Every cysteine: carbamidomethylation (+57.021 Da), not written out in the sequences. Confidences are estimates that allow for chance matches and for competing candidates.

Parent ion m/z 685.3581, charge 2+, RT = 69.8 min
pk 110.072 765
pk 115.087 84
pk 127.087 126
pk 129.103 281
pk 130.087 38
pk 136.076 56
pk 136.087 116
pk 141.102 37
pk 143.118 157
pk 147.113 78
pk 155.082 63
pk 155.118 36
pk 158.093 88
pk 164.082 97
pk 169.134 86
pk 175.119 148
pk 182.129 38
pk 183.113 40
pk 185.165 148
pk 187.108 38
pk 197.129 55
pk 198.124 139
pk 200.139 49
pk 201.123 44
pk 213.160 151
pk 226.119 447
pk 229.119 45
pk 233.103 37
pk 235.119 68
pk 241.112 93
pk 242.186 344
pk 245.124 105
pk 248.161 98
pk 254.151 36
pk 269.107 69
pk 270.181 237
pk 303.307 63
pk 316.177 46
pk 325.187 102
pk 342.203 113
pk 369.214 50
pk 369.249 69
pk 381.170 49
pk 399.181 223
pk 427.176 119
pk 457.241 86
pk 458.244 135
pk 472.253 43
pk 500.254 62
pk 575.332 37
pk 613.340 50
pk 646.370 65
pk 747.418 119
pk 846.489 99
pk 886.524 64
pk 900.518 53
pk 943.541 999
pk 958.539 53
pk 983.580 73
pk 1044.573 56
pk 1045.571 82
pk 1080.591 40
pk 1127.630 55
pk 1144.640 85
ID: ASMHPVTAMLVGR
ID confidence: 0.99
Mods: none
Molecular formula: C58H100N18O16S2
Error: +0.8 ppm
Explained intensity: 41%
Bond coverage: 7 of 12
From protein: Leukotriene A-4 hydrolase (Lta4h, P24527)
Residues: 594-606
Measured neutral mass: 1368.702 Da
Fragment annotation: [(175.119, "y1"), (575.332, "y5"), (646.370, "y6"), (747.418, "y7"), (846.489, "y8"), (943.541, "y9"), (1080.591, "y10"), (427.176, "b4"), (158.093, "y1-NH3"), (399.181, "a4"), (270.181, "internal LVG"), (369.214, "internal PVTA"), (500.254, "internal PVTAM"), (613.340, "internal PVTAML"), (110.072, "imm H")]

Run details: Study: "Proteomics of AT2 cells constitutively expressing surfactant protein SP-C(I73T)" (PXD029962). The sample is from Mus musculus. Experimental condition: strain: C57BL/6J; material: isolated lung alveolar type 2 cells; genotype: wild type (WT/CreERT). The proteins were cleaved with trypsin. Instrument: Q Exactive HF, HCD.